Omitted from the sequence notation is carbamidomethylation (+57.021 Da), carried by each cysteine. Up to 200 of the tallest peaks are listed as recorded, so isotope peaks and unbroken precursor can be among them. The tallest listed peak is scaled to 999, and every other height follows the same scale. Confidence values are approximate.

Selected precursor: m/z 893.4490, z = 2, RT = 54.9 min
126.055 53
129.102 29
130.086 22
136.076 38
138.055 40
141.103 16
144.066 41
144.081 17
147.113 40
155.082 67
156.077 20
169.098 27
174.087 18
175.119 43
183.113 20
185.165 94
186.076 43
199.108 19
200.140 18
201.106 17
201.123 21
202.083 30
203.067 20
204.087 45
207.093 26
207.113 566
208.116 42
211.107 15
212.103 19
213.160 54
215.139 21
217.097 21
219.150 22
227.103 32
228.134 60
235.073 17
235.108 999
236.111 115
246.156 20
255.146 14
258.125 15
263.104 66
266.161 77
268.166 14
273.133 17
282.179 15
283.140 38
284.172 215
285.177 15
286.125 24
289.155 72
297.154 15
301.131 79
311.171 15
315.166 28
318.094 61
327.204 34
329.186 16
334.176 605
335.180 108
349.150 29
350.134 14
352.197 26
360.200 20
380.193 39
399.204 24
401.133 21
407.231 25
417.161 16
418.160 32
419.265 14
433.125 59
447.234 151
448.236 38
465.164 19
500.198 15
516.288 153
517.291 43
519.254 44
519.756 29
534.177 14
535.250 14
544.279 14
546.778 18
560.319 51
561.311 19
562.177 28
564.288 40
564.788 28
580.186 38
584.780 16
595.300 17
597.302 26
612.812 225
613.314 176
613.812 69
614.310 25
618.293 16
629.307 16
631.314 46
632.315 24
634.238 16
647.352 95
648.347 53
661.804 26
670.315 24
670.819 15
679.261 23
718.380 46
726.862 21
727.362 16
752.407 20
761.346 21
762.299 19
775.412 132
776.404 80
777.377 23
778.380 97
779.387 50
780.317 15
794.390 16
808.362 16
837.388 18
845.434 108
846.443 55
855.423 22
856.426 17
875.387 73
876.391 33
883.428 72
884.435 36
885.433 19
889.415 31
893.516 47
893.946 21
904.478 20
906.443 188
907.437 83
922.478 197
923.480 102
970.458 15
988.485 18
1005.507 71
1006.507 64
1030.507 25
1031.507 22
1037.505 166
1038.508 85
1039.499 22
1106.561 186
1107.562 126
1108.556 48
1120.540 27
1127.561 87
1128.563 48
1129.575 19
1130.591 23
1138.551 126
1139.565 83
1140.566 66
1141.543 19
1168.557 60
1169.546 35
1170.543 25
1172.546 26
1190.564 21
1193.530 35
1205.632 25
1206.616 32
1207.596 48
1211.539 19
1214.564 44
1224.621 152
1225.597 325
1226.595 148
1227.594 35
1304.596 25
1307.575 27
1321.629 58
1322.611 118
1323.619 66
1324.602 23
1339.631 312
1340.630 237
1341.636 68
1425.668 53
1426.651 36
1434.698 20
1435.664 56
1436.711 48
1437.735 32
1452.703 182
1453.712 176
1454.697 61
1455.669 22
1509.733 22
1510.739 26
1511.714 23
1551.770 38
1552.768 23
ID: SFVINSTDFGASLYHK (prob. 0.99)
Modified residues: none
Share of listed intensity explained: 52%
Peptide ends: one end was not made by the enzyme
Assigned peaks: y1-H2O at 129.102, y1-NH3 at 130.086, Y immonium at 136.076, y1 at 147.113, int. NS-CO at 174.087, int. SL-H2O at 183.113, int. VI-CO at 185.165, int. IN-CO at 200.140, int. SL at 201.123, int. NS at 202.083, a2 at 207.113, a2 isotope at 208.116, int. VI at 213.160, b2-H2O at 217.097, int. IN at 228.134, b2 at 235.108, b2 isotope at 236.111, int. DF at 263.104, y2-H2O at 266.161, int. YH-CO at 273.133, y2 at 284.172, y2 isotope at 285.177, int. INS-H2O at 297.154, int. YH at 301.131, int. INS at 315.166, int. VIN at 327.204, b3 at 334.176, b3 isotope at 335.180, int. NSTD at 418.160, y3 at 447.234, y3 isotope at 448.236, y9++ at 519.254, y9++ isotope at 519.756, b5-NH3 at 544.279, y4 at 560.319, b5 at 561.311, b6-NH3 at 631.314, b6-NH3 isotope at 632.315, y5 at 647.352, y12-NH3++ at 661.804, y12++ at 670.315, y12++ isotope at 670.819, y6 at 718.380, y13++ at 726.862, y13++ isotope at 727.362, y7 at 775.412, y14++ at 776.404, y8-H2O at 904.478, y8 at 922.478, y8 isotope at 923.480, y9 at 1037.505, y9 isotope at 1038.508, y10-H2O at 1120.540, y10 at 1138.551, y11 at 1225.597, y11 isotope at 1226.595, y11 2nd isotope at 1227.594, b13-H2O at 1321.629, b13-NH3 at 1322.611, b13-NH3 isotope at 1323.619, y13-H2O at 1434.698, y13-NH3 at 1435.664, y13 at 1452.703, y13 isotope at 1453.712, y14 at 1551.770, y14 isotope at 1552.768

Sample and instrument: Cleaved with trypsin. Fragmentation technique: HCD.